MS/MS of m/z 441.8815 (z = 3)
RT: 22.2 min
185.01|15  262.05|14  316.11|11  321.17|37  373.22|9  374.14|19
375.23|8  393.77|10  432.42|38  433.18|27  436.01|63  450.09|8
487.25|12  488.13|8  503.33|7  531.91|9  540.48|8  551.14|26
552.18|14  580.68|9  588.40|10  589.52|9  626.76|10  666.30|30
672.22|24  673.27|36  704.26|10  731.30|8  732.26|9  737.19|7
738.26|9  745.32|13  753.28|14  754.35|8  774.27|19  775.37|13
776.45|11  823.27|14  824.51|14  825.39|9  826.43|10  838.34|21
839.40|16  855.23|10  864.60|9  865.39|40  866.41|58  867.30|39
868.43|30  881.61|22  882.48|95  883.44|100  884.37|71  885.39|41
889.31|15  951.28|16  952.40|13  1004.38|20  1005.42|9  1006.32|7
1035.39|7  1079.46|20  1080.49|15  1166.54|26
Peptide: FRDDDATLQSR, confident, 99%
Calculated mass: 1322.6215 Da
Intensity explained: 28%
Bonds covered: 10 of 10
From protein: SAGA complex/NuA4 acetyltransferase complex subunit TRA1 (TRA1, P38811)
Precursor neutral mass: 1322.623 Da
Fragment assignments:
262.05 → y2
321.17 → c2
374.14 → z3
436.01 → precursor-H2O+++
487.25 → z4
503.33 → y4
531.91 → b9++
551.14 → c4
580.68 → z10++
588.40 → z5
666.30 → c5
737.19 → c6
774.27 → z7
838.34 → c7
889.31 → z8
951.28 → c8
1004.38 → z9
1079.46 → c9
1166.54 → c10

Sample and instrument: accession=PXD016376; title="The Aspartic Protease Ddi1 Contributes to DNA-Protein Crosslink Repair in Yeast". The sample analysed here came from Saccharomyces cerevisiae. Sample conditions: material: chromatin fraction. Enzymatic digestion was performed using trypsin. Fragmentation was carried out by EThcD, with Orbitrap Fusion as the instrument. Low-resolution MS/MS; allow 0.5 m/z on fragment masses.